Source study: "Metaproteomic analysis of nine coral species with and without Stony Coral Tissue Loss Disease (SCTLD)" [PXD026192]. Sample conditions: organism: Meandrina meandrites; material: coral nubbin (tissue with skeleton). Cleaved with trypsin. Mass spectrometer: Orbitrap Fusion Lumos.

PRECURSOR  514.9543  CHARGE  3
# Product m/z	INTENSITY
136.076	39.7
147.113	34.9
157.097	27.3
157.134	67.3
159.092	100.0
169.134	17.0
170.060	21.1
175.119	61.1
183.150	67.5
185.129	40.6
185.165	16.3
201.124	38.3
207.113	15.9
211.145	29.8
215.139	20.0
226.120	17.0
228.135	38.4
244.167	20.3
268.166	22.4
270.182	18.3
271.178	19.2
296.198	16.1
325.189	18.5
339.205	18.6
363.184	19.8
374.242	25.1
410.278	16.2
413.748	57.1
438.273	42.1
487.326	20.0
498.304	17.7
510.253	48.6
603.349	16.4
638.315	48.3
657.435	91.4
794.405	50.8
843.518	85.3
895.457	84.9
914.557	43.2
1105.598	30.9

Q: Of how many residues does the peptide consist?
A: Number of residues: 15.

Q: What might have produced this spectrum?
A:
1. VGAPIPITGVQFGMR (prob. 99%)

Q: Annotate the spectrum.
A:
- 157.097: b2+
- 175.119: y1+
- 226.120: internal-GAP
- 228.135: b3+
- 325.189: b4+
- 339.205: internal-GAPI
- 363.184: y3+
- 410.278: a5+
- 438.273: b5+
- 510.253: y4+
- 638.315: y5+
- 794.405: y7+
- 895.457: y8+
- 1105.598: y10+